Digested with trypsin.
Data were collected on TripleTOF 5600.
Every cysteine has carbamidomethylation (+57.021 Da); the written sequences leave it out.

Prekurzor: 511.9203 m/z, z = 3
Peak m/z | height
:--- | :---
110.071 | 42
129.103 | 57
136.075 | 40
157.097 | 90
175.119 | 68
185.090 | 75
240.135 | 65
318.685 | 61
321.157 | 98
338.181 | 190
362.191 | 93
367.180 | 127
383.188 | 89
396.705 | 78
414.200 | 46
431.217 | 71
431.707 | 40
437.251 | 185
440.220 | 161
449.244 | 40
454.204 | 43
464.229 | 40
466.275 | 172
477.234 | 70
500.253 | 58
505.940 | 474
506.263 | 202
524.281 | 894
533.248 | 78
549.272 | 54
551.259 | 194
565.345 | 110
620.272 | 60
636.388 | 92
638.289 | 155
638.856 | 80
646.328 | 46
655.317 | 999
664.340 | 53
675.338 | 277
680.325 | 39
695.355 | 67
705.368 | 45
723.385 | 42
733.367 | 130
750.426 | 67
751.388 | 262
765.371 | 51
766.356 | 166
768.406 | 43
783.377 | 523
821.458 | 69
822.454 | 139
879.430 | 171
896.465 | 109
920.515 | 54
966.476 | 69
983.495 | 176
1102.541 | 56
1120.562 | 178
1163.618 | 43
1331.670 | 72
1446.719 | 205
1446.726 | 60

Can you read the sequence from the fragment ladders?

Precursor at m/z 511.9203 and 3+, hence neutral mass 1532.739 Da.

y series (read from the C-terminus; start 19.018, water plus a proton):
y1 175.119: +156.101 = R
y2 338.181: +163.062 = Y
y3 437.251: +99.070 = V
y4 524.281: +87.030 = S
y5 655.317: +131.036 = M
y6 783.377: +128.060 = Q
y7 896.465: +113.088 = L/I
y8 983.495: +87.030 = S
y9 1120.562: +137.067 = H
y? 1446.719: +326.157 = an unassigned stretch
MH+ minus the last y ion: 87.03 = S

b-ion ladder, read starting at the N-terminus, from a single proton (1.007):
b2 185.090: +184.083 = a gap that fits P + S (order open)
b4 414.200: +229.110 = a gap that fits Q + T (order open)
b5 551.259: +137.059 = H
b6 638.289: +87.030 = S
b8 879.430: +241.141 = a gap that fits L/I + Q (order open)

Given the precursor mass, the b ion at 185.090 and the y ion at 1446.719 break bonds that are 97.06 apart: P

Together the steps give SP(229.110 Da)HSLQMSVYR, with each open stretch written as its mass. Mass does not tell L from I, so L stands for either.

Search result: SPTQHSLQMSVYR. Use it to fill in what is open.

229.110 = TQ (calculated 229.106)
Peptide mass: 1532.741 Da (calculated).

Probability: 99%
Peak labels: 110.071 = imm(H), 136.075 = imm(Y), 157.097 = a2, 175.119 = y1, 185.090 = b2, 321.157 = y2-NH3, 338.181 = y2, 367.180 = b7-H2O²⁺, 383.188 = y6-H2O²⁺, 414.200 = b4, 431.217 = b8-H2O²⁺, 431.707 = b8-NH3²⁺, 437.251 = y3, 440.220 = b8²⁺, 454.204 = internal TQHS, 506.263 = y4-H2O, 524.281 = y4, 533.248 = b5-H2O, 551.259 = b5, 620.272 = b6-H2O, 638.289 = b6, 655.317 = y5, 664.340 = internal PTQHSL, 675.338 = y11²⁺, 680.325 = b12²⁺, 733.367 = b7-H2O, 765.371 = y6-H2O, 766.356 = y6-NH3, 783.377 = y6, 879.430 = b8, 896.465 = y7, 966.476 = y8-NH3, 983.495 = y8, 1102.541 = y9-H2O, 1120.562 = y9, 1331.670 = y11-H2O, 1446.719 = y12